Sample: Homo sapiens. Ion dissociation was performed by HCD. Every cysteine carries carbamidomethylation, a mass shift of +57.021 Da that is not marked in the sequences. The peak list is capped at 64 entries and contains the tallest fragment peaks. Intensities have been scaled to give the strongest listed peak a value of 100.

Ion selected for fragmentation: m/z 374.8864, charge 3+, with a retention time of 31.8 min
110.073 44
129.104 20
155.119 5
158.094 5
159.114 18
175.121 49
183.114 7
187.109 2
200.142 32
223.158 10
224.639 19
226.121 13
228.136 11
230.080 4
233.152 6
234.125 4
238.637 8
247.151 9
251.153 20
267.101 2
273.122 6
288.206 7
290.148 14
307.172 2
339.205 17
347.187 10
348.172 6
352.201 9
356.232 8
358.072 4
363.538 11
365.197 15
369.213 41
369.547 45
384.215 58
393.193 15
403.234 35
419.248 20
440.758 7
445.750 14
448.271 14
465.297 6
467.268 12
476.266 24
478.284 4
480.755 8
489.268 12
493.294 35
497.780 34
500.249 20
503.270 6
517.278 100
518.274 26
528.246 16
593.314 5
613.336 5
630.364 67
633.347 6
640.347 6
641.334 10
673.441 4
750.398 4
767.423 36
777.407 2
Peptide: KNIHLNLDR
P(correct): 99%
Precursor error: +6.1 ppm; Matched intensity: 74%; Source protein: RNA-binding protein 8A (RBM8A, Q9Y5S9); Position in protein: 100-108; Stretches of unproven order: none
Identified fragments: y1 175.12; y2 290.15; y3 403.23; y4 517.28; y5 630.36; y6 767.42; y6(2+) 384.22; y7(2+) 440.76; y8(2+) 497.78; b3 356.23; b4 493.29; b4(2+) 247.15; y1-17 158.09; y2-17 273.12; y4-17 500.25; y5-17 613.34; y5-17(2+) 307.17; y6-17 750.40; y8-17(2+) 489.27; b2-17 226.12; b3-17 339.21; b4-17 476.27; b4-17(2+) 238.64; b6-17(2+) 352.20; a4 465.30; prec-17(3+) 369.21; internal NI-28 200.14; internal IH-28 223.16; internal NI 228.14; internal IH 251.15; internal NIH 365.20; internal NIHL 478.28; Imm-H 110.07; prec-17(3+)+i 369.55